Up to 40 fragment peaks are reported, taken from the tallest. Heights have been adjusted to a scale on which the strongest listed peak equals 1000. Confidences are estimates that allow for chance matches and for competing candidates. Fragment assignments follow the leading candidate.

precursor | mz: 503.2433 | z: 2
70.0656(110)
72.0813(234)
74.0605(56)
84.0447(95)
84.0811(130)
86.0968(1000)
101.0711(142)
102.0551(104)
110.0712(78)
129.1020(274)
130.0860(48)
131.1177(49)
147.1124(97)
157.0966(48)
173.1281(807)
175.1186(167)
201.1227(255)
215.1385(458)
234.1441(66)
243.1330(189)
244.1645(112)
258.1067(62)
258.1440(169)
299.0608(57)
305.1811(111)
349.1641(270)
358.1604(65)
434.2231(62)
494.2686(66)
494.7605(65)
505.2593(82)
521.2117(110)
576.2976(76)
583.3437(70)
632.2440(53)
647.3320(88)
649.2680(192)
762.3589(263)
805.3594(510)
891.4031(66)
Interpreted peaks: [(72.0813, "V immonium"), (74.0605, "a1"), (84.0447, "Q-NH3 immonium"), (101.0711, "Q immonium"), (129.1020, "VG-CO internal"), (157.0966, "VG internal"), (173.1281, "a2"), (175.1186, "y1"), (201.1227, "b2"), (258.1440, "b3"), (349.1641, "y2"), (521.2117, "y4"), (632.2440, "y5-NH3"), (649.2680, "y5"), (805.3594, "y7")]
Call: TVGVQGDC[+71.0371]R
Posterior probability: 90%
Formula: C39H68N14O15S; Error: +1.1 ppm; Matched intensity: 49%; Bond coverage: 6 of 8; Protein: GMP synthase [glutamine-hydrolyzing] (Gmps, Q3THK7); Precursor neutral mass: 1004.472 Da; Stretches of unproven order: T1-V2, G6-D7

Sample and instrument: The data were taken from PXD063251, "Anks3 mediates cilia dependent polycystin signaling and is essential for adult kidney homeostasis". Sample from Mus musculus. Sample conditions: strain: Pkd1 flox/flox; Pax8rtTA; TetOCre; material: primary kidney cell culture; extract: anti-Anks3 immunoprecipitate, 75 kDa gel band. The digesting enzyme was trypsin. Source instrument: Q Exactive Plus.